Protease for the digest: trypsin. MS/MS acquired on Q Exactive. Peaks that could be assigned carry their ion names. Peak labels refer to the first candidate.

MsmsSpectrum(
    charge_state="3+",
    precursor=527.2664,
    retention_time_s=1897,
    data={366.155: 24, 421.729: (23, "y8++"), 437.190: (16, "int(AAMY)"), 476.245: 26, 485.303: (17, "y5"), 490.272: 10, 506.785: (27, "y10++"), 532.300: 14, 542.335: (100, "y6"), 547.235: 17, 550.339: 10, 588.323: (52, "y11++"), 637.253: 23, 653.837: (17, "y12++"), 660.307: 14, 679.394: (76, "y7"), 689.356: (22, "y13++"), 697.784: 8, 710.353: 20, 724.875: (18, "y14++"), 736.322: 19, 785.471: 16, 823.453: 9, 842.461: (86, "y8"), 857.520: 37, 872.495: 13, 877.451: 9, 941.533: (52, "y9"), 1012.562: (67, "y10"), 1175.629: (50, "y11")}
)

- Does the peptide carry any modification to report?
  Nope.

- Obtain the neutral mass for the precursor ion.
  1578.777 Da, calculated as (m/z − 1.00728) × 3.

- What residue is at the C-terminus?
  Lysine, written K.

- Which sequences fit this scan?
  MAAMYAVYHGPAGLK 99%